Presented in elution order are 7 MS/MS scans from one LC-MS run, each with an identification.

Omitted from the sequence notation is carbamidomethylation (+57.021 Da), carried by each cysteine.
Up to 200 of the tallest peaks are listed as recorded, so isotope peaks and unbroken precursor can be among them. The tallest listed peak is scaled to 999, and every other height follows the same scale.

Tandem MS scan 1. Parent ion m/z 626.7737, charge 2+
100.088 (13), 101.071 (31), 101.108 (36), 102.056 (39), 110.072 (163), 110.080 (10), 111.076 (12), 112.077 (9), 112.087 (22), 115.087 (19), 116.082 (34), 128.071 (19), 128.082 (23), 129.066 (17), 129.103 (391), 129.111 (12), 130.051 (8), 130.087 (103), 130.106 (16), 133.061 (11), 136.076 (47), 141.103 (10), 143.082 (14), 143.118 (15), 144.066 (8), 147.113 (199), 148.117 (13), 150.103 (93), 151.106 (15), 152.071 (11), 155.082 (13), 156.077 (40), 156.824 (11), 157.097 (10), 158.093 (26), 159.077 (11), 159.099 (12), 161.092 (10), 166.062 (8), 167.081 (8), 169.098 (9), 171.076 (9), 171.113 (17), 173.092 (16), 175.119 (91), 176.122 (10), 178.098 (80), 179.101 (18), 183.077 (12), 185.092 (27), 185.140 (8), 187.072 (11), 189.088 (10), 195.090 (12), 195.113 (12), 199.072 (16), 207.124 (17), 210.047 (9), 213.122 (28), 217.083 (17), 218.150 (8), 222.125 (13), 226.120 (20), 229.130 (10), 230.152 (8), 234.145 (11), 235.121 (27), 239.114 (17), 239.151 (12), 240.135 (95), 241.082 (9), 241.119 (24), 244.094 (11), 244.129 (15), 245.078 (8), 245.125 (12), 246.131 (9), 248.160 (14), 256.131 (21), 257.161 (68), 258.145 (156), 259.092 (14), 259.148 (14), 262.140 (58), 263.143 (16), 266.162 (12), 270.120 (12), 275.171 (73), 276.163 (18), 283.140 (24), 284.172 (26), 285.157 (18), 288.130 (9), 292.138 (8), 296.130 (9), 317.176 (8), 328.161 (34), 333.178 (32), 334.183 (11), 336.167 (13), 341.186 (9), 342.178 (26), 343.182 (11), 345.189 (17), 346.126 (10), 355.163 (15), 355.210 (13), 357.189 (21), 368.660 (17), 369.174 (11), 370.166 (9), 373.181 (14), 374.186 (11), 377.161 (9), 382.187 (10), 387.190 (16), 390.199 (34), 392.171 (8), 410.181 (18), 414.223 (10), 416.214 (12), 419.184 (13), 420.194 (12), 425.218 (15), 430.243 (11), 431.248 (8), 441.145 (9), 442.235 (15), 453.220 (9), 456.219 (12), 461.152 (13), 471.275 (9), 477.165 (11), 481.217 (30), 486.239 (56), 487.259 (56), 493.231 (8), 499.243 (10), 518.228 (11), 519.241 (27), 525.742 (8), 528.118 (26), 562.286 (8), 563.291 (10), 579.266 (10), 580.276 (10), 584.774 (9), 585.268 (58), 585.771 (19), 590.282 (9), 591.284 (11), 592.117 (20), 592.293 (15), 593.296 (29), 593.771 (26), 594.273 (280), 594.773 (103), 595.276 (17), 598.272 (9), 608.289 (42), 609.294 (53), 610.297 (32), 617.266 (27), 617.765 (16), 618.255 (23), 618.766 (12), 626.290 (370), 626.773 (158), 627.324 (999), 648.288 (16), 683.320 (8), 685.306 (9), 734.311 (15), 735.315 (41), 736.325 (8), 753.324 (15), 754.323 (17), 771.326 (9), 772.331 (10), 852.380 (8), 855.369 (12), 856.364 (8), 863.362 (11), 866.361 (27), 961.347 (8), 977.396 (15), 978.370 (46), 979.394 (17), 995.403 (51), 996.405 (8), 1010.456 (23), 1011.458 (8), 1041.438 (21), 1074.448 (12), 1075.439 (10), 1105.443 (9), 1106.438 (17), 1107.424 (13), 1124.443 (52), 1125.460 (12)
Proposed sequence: KEEMSEEDQK, 99%
Bonds covered: 9 of 9 | Protein match: 26S proteasome non-ATPase regulatory subunit 2 (rpn-1, Q9GZH5) | Position in protein: 30-39 | Protein's organism: Caenorhabditis elegans | Order taken from the database: none
Assignments: 147.113: y1; 275.171: y2; 390.199: y3; 519.241: y4; 648.288: y5; 735.315: y6; 866.361: y7; 995.403: y8; 1124.443: y9; 258.145: b2; 387.190: b3; 518.228: b4; 734.311: b6; 978.370: b8; 1106.438: b9; 129.103: y1-H2O; 130.087: y1-NH3; 257.161: y2-H2O; 977.396: y8-H2O; 1107.424: y9-NH3; 240.135: b2-H2O; 241.119: b2-NH3; 369.174: b3-H2O; 370.166: b3-NH3; 961.347: b8-NH3; 101.108: a1; 230.152: a2; 618.255: precursor-NH3++; 626.773: precursor++; 346.126: internal SEE; 461.152: internal SEED; 477.165: internal EEMS; 101.071: immonium Q; 102.056: immonium E; 148.117: y1 M+1; 259.148: b2 M+1; 736.325: y6 M+1; 996.405: y8 M+1

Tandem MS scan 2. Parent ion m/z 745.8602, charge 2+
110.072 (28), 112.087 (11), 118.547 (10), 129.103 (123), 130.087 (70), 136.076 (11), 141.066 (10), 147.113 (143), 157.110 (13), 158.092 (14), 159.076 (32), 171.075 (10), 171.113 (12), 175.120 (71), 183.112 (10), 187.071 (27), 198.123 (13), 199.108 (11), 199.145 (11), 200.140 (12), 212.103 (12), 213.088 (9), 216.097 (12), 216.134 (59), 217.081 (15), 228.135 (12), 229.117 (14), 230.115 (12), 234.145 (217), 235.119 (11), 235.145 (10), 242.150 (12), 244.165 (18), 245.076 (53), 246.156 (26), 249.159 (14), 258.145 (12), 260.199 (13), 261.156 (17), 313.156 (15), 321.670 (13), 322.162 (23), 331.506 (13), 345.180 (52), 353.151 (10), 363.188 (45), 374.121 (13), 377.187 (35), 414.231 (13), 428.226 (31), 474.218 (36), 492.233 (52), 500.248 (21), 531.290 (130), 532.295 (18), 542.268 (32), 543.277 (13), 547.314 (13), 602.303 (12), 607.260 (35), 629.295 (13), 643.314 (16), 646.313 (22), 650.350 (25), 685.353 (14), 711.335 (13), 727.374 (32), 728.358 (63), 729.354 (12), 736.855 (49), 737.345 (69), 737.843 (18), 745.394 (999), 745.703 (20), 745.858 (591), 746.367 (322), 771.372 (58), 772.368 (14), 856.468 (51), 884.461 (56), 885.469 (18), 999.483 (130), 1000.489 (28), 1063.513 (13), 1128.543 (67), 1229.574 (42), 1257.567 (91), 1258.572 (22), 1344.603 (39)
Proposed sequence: RAAENTQIDEESK, 99%
Bonds covered: 9 of 12 | Protein match: Ig-like domain-containing protein (mrps-27, G5ECC9) | Position in protein: 402-414 | Protein's organism: Caenorhabditis elegans | Order taken from the database: R1-E4
Assignments: 147.113: y1; 234.145: y2; 363.188: y3; 492.233: y4; 607.260: y5; 428.226: b4; 542.268: b5; 643.314: b6; 322.162: b6++; 771.372: b7; 884.461: b8; 999.483: b9; 500.248: b9++; 1128.543: b10; 1257.567: b11; 629.295: b11++; 1344.603: b12; 129.103: y1-H2O; 130.087: y1-NH3; 216.134: y2-H2O; 345.180: y3-H2O; 474.218: y4-H2O; 313.156: b6-H2O++; 377.187: b7-H2O++; 856.468: a8; 1229.574: a11; 736.855: precursor-H2O++; 737.345: precursor-NH3++; 745.858: precursor++; 212.103: internal TQ-H2O; 216.097: internal NT; 217.081: internal ES; 229.117: internal ID; 230.115: internal TQ; 242.150: internal QI; 245.076: internal DE; 374.121: internal DEE; 112.087: immonium R-NH3; 737.843: precursor-NH3++ M+1; 772.368: b7 M+1; 885.469: b8 M+1; 1000.489: b9 M+1; 1258.572: b11 M+1

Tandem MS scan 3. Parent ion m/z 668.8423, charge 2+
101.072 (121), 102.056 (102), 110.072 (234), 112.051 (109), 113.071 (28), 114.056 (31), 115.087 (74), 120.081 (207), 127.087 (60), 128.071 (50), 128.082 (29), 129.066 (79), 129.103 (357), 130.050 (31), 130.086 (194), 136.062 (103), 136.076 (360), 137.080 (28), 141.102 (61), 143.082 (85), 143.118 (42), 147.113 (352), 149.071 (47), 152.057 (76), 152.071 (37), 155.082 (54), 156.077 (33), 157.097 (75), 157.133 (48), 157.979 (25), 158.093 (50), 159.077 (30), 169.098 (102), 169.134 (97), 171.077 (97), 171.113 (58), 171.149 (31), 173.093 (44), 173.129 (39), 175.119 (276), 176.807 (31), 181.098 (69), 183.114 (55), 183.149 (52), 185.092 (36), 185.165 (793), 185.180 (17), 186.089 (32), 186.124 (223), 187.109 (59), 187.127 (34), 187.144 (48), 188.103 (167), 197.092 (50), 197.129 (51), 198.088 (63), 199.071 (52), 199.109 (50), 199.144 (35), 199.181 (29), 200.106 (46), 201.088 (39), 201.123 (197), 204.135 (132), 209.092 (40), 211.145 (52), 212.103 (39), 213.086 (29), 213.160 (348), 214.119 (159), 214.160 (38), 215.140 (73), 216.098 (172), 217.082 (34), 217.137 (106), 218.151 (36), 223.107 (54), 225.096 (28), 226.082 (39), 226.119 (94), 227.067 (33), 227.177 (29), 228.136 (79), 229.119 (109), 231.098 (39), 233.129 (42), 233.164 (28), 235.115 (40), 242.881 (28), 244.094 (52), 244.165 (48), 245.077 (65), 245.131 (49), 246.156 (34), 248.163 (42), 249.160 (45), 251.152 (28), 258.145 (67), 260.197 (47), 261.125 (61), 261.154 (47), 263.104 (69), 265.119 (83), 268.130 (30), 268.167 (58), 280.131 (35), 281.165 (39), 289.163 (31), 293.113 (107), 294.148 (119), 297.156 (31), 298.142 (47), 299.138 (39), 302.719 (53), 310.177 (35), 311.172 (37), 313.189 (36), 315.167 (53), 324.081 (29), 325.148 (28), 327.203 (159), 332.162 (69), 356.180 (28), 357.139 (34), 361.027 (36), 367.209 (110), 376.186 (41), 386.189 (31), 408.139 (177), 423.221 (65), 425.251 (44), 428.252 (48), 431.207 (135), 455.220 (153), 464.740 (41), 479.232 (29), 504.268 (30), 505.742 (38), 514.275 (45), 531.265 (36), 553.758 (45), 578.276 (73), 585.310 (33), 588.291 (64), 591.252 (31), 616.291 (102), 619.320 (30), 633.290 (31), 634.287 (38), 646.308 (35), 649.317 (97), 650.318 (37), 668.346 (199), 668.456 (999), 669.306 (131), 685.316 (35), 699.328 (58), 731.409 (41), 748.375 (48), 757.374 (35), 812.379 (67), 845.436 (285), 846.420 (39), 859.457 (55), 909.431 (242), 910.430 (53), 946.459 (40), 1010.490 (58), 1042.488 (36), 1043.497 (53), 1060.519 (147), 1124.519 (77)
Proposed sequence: IVNTPYAFHM(+15.99)K, 99%
Bonds covered: 9 of 10 | Protein match: Transmembrane 9 superfamily member (CELE_ZK858.6, B3WFW5) | Position in protein: 122-132 | Protein's organism: Caenorhabditis elegans | Order taken from the database: I1-V2
Assignments: 147.113: y1; 294.148: y2; 431.207: y3; 578.276: y4; 649.317: y5; 812.379: y6; 909.431: y7; 455.220: y7++; 1010.490: y8; 505.742: y8++; 1124.519: y9; 213.160: b2; 327.203: b3; 428.252: b4; 129.103: y1-H2O; 130.086: y1-NH3; 367.209: y3-CH4SO; 514.275: y4-CH4SO; 748.375: y6-CH4SO; 845.436: y7-CH4SO; 423.221: y7-CH4SO++; 1060.519: y9-CH4SO; 553.758: y9-H2O++; 310.177: b3-NH3; 185.165: a2; 297.156: internal VNT-H2O; 315.167: internal VNT; 332.162: internal PYA; 479.232: internal PYAF; 616.291: internal PYAFH; 110.072: immonium H; 120.081: immonium F; 136.076: immonium Y; 137.080: immonium Y M+1; 650.318: y5 M+1; 910.430: y7 M+1

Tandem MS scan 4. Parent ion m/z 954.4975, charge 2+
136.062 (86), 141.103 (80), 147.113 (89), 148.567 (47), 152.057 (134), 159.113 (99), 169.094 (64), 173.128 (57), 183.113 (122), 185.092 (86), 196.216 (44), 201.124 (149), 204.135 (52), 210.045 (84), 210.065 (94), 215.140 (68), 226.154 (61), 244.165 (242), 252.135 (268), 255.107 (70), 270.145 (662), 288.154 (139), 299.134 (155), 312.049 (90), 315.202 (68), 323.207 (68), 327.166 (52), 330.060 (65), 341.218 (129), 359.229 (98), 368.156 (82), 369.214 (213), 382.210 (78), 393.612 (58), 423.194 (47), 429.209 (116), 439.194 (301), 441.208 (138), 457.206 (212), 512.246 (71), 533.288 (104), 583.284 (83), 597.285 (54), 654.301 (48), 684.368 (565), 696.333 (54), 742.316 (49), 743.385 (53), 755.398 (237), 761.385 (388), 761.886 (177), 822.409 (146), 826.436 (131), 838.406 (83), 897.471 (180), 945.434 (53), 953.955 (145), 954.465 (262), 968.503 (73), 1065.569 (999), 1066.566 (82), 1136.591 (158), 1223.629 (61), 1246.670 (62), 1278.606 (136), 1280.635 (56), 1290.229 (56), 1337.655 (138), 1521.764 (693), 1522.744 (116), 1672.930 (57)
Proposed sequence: LSSVPSGGSAPAAAAPSGGAAPK, 99%
Bonds covered: 17 of 22 | Protein match: Large ribosomal subunit protein P2 (rplp-2.1, O01504) | Position in protein: 62-84 | Protein's organism: Caenorhabditis elegans | Order taken from the database: L1-S2, P5-S6, P16-G19
Assignments: 147.113: y1; 244.165: y2; 315.202: y3; 684.368: y8; 755.398: y9; 826.436: y10; 897.471: y11; 968.503: y12; 1065.569: y13; 533.288: y13++; 1136.591: y14; 1223.629: y15; 1280.635: y16; 1337.655: y17; 1521.764: y19; 761.385: y19++; 201.124: b2; 288.154: b3; 1522.744: b19; 226.154: y2-H2O; 183.113: b2-H2O; 270.145: b3-H2O; 369.214: b4-H2O; 173.128: a2; 185.092: internal PS; 299.134: internal PSGG; 327.166: internal SAPA; 382.210: internal PAAAA; 441.208: internal PSGGAA; 457.206: internal PSGGSA; 761.886: y19++ M+1; 1066.566: y13 M+1

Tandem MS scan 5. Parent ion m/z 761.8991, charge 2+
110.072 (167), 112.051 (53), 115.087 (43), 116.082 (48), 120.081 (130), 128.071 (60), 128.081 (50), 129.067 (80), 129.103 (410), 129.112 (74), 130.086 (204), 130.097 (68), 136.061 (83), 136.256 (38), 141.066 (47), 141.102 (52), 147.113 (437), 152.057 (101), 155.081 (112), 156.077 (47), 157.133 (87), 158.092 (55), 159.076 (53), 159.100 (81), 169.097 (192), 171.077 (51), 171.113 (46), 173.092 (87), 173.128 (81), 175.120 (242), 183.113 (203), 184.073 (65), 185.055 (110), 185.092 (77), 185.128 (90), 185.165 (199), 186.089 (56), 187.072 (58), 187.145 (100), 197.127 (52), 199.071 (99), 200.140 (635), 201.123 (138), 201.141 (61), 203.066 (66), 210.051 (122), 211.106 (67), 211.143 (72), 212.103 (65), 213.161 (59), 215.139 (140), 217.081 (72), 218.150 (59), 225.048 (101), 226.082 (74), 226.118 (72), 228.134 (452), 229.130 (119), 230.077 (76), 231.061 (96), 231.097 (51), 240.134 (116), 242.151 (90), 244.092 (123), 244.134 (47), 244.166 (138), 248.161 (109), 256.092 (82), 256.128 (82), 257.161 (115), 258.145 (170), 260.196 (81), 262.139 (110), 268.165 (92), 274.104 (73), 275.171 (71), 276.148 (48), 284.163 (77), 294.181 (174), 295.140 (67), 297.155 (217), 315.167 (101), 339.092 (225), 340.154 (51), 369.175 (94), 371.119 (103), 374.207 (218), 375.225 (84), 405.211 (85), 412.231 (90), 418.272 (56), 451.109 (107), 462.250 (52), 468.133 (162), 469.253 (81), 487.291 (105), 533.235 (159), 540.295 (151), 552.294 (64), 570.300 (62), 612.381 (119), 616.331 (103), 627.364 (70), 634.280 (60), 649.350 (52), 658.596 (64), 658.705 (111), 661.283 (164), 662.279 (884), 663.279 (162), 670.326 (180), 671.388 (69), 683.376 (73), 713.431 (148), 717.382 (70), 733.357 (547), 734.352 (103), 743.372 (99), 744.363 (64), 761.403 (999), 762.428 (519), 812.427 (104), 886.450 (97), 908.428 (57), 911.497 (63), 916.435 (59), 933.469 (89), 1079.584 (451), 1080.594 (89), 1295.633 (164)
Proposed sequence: NLSEPAVELTGHQK, 99%
Bonds covered: 10 of 13 | Protein match: Coronin-like protein cor-1 (cor-1, Q21624) | Position in protein: 117-130 | Protein's organism: Caenorhabditis elegans | Order taken from the database: N1-L2, P5-A6, E8-L9
Assignments: 147.113: y1; 275.171: y2; 412.231: y3; 469.253: y4; 570.300: y5; 812.427: y7; 911.497: y8; 1079.584: y10; 540.295: y10++; 228.134: b2; 315.167: b3; 129.103: y1-H2O; 130.086: y1-NH3; 257.161: y2-H2O; 258.145: y2-NH3; 552.294: y5-H2O; 211.106: b2-NH3; 297.155: b3-H2O; 200.140: a2; 268.165: internal PAV; 110.072: immonium H; 201.141: a2 M+1; 1080.594: y10 M+1

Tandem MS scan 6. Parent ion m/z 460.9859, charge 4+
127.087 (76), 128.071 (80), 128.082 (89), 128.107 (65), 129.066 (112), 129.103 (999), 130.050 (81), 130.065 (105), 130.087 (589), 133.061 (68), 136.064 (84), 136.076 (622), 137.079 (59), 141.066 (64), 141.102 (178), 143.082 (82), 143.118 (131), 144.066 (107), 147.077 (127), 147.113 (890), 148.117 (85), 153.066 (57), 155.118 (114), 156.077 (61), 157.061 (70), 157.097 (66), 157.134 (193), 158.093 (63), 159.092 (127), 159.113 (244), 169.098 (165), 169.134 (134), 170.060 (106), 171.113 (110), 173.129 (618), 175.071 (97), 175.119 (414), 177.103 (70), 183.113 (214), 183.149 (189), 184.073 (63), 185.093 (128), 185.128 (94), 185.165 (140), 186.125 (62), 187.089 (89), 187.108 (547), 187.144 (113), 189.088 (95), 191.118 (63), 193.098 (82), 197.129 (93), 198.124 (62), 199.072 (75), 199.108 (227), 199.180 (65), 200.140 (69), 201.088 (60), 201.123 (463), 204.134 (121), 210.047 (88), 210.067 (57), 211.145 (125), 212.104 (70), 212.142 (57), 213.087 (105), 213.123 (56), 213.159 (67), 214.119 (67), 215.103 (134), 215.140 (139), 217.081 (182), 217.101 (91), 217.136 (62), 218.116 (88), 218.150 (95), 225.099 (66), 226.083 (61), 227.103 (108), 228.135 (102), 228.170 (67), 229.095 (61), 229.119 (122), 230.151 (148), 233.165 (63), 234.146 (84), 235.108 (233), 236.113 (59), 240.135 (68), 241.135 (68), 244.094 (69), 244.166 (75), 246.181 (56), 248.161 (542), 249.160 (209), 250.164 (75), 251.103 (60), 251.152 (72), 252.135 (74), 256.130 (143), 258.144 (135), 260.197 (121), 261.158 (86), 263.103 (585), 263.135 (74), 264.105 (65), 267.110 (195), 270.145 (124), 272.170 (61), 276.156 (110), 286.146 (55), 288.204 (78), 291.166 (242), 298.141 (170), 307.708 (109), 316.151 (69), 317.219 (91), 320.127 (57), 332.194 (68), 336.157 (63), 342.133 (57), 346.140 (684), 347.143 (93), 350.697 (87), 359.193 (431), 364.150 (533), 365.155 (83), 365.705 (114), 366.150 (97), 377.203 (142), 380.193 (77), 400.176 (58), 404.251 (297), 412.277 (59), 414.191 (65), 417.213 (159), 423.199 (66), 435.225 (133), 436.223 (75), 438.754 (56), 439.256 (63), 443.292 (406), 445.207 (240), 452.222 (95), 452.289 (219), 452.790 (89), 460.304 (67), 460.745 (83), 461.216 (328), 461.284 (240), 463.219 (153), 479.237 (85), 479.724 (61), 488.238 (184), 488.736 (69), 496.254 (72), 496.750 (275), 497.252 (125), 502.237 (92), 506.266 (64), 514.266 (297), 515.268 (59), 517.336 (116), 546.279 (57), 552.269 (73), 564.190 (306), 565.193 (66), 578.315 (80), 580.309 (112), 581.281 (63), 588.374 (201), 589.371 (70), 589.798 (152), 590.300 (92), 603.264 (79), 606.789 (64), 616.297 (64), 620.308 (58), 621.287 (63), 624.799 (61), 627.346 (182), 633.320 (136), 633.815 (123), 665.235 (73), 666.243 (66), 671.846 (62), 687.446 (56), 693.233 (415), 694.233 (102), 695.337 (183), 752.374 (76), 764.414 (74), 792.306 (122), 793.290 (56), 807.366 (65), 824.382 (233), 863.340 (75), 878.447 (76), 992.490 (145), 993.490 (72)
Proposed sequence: FDTVLSSVNNHLHETK, 99%
Bonds covered: 13 of 15 | Protein match: Copine family protein 1 (cpna-1, H2KYS8) | Position in protein: 146-161 | Protein's organism: Caenorhabditis elegans | Order taken from the database: F1-D2, N10-H11
Assignments: 147.113: y1; 248.161: y2; 377.203: y3; 514.266: y4; 627.346: y5; 878.447: y7; 992.490: y8; 496.750: y8++; 546.279: y9++; 589.798: y10++; 633.320: y11++; 263.103: b2; 364.150: b3; 463.219: b4; 129.103: y1-H2O; 130.087: y1-NH3; 230.151: y2-H2O; 359.193: y3-H2O; 496.254: y4-H2O; 488.238: y8-NH3++; 581.281: y10-NH3++; 624.799: y11-NH3++; 346.140: b3-H2O; 445.207: b4-H2O; 235.108: a2; 336.157: a3; 435.225: a4; 298.141: internal DTV-H2O; 316.151: internal DTV; 366.150: internal NNH; 380.193: internal LHE; 479.237: internal NNHL; 148.117: y1 M+1; 236.113: a2 M+1; 264.105: b2 M+1; 347.143: b3-H2O M+1; 365.155: b3 M+1; 488.736: y8-NH3++ M+1; 497.252: y8++ M+1; 515.268: y4 M+1; 590.300: y10++ M+1; 993.490: y8 M+1

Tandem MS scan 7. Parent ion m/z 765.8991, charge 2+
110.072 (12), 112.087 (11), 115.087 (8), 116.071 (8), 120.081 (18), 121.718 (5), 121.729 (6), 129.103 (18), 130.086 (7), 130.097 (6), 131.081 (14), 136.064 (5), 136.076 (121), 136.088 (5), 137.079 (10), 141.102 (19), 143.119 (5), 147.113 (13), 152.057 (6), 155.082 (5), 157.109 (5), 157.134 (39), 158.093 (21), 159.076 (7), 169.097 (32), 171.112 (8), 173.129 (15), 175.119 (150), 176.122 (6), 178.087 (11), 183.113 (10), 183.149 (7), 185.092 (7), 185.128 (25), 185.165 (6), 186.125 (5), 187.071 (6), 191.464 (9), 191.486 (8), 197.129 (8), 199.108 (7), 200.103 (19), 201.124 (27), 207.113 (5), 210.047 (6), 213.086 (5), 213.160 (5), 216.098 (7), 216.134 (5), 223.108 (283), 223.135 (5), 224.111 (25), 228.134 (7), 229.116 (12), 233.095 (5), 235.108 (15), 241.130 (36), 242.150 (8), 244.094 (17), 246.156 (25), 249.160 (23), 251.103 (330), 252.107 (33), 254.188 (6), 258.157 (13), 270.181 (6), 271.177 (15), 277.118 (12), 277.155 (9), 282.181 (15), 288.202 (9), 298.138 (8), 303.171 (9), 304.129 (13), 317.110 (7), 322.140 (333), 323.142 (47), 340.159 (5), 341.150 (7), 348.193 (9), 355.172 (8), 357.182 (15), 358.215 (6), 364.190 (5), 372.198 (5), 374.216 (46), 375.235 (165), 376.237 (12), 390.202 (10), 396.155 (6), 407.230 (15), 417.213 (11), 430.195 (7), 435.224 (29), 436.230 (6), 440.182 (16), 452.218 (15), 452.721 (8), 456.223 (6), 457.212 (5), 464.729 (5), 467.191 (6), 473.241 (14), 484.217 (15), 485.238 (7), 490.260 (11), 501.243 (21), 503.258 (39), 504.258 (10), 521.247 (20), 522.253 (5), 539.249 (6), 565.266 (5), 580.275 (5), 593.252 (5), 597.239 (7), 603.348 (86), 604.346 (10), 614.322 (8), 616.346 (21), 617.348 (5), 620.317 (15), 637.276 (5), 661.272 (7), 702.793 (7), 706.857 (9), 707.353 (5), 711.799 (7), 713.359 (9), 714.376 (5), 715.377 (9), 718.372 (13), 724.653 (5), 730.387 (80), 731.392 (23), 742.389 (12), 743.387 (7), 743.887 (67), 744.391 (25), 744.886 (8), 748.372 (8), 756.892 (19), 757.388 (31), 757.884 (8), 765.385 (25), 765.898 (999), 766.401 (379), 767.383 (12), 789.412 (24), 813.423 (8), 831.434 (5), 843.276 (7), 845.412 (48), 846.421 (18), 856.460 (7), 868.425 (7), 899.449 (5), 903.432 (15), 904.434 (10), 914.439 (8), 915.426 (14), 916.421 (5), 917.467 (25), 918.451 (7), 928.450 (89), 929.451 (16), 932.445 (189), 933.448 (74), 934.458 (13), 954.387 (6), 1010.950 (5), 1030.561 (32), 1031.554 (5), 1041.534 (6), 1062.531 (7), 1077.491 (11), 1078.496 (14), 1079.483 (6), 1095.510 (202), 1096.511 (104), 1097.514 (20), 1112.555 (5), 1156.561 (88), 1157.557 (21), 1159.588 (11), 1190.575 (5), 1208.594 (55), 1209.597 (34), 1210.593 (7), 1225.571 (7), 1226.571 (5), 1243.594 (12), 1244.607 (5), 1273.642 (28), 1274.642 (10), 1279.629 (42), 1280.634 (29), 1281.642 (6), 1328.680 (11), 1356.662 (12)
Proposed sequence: TRNELQADIDSLR, 99%
Bonds covered: 12 of 12 | Protein match: Transmembrane protein (CELE_W05F2.3, Q9TYT8) | Position in protein: 119-131 | Protein's organism: Caenorhabditis elegans | Order taken from the database: none
Assignments: 175.119: y1; 288.202: y2; 375.235: y3; 490.260: y4; 603.348: y5; 718.372: y6; 789.412: y7; 917.467: y8; 1030.561: y9; 1159.588: y10; 1273.642: y11; 715.377: y12++; 258.157: b2; 372.198: b3; 501.243: b4; 614.322: b5; 742.389: b6; 813.423: b7; 928.450: b8; 464.729: b8++; 1041.534: b9; 1156.561: b10; 1243.594: b11; 157.109: y1-H2O; 158.093: y1-NH3; 271.177: y2-NH3; 473.241: y4-NH3; 706.857: y12-NH3++; 241.130: b2-NH3; 355.172: b3-NH3; 484.217: b4-NH3; 756.892: precursor-H2O++; 757.388: precursor-NH3++; 765.898: precursor++; 485.238: internal NELQ; 112.087: immonium R-NH3; 176.122: y1 M+1; 376.237: y3 M+1; 604.346: y5 M+1; 707.353: y12-NH3++ M+1; 743.387: b6 M+1; 757.884: precursor-NH3++ M+1; 766.401: precursor++ M+1; 929.451: b8 M+1; 1157.557: b10 M+1; 1244.607: b11 M+1; 1274.642: y11 M+1

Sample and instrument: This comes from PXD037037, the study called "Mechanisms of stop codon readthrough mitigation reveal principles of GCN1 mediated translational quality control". Organisms in this study: Caenorhabditis elegans and Homo sapiens. Digestion: trypsin. Measured on Q Exactive HF (HCD).